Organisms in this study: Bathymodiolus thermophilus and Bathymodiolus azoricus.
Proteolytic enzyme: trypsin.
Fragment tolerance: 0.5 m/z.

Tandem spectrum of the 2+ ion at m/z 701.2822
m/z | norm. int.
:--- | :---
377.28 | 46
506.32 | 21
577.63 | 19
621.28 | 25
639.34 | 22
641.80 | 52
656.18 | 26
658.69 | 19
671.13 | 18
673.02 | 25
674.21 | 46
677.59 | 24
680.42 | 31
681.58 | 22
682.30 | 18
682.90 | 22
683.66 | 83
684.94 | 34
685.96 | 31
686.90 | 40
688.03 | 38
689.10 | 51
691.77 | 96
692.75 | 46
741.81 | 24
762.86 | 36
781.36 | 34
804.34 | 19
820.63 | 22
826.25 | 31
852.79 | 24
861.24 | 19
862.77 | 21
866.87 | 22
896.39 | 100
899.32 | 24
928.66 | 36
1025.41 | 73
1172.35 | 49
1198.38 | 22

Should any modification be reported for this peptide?
The answer is no.

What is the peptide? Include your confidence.
- NDFEDWDEFGK, probability 99%

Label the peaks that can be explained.
377.28 b3
506.32 b4
621.28 b5
781.36 y6
896.39 y7
1025.41 y8
1172.35 y9
1198.38 b9

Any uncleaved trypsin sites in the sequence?
None.

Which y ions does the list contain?
y6, y7, y8 and y9.